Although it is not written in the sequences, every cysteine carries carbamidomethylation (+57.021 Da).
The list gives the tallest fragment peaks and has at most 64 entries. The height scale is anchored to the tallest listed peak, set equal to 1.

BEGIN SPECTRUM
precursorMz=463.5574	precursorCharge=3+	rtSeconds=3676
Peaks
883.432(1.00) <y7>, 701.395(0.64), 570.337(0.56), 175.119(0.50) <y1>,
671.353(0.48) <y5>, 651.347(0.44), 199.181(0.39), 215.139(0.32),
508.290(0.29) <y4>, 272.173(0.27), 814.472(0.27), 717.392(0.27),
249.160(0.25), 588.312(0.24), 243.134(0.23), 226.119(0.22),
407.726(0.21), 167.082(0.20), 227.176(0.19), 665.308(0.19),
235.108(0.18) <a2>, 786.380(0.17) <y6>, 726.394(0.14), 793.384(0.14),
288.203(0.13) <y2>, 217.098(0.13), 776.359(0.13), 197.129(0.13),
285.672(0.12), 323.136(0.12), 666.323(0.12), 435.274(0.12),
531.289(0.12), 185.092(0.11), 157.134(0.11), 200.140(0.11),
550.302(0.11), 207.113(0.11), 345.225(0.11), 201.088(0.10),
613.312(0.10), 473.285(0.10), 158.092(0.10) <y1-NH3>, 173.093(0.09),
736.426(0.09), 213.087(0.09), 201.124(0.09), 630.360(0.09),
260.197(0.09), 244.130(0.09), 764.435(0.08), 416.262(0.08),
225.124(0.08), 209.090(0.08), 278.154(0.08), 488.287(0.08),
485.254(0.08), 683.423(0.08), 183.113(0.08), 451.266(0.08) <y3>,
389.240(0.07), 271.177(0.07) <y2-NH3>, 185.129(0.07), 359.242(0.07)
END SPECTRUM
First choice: FDDKPDYGYLR, 99%
Calculated mass: 1387.6408 Da
Precursor error: +6.9 ppm
Bonds covered: 7 of 10

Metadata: Proteins were proteolysed with trypsin. Instrument used: Q Exactive.